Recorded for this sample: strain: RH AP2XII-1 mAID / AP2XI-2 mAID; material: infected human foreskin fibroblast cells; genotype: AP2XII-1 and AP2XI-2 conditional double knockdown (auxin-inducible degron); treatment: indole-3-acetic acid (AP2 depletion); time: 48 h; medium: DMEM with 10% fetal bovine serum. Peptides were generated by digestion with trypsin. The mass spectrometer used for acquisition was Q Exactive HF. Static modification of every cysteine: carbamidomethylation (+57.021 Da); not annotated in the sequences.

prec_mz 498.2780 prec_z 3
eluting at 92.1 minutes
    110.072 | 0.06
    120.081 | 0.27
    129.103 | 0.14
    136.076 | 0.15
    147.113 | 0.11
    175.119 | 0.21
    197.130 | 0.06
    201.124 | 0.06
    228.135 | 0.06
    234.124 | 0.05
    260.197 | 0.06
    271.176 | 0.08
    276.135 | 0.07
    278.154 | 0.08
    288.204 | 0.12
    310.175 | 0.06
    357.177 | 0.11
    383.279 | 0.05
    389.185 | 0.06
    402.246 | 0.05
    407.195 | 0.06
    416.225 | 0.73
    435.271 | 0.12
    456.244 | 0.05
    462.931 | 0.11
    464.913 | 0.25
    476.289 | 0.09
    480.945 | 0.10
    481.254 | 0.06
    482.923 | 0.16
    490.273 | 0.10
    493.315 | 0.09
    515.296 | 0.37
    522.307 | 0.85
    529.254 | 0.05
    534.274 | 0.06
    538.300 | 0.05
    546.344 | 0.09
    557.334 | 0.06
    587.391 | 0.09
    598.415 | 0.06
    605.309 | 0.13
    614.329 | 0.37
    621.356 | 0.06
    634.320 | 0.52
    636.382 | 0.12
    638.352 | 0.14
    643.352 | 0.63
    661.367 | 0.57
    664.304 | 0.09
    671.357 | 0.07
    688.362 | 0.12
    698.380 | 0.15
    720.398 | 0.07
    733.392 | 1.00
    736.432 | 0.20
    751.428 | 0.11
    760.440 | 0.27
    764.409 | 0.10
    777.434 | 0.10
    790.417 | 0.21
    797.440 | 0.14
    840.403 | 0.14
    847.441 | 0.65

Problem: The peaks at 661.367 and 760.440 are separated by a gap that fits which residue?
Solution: Measured gap 99.073 versus residue mass 99.068: a match to valine (V).

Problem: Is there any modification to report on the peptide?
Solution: No reportable modification.

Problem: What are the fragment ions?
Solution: 147.113 y1 +K, 278.154 y2 +M, 407.195 y3 +E, 634.320 y5 +LN, 733.392 y6 +V, 476.289 b4, 661.367 b6 +QG, 760.440 b7 +V, 129.103 y1-H2O, 389.185 y3-H2O, 643.352 b6-H2O, 357.177 internal LNE, 456.244 internal VLNE, 136.076 imm. Y

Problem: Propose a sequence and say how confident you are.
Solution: KLAYQGVVLNEMK [0.99]
Likely co-fragmented peptide: FGFQVPGSR (2+), giving 175.119 y1, 416.225 y4, 515.296 y5, 790.417 y7, 847.441 y8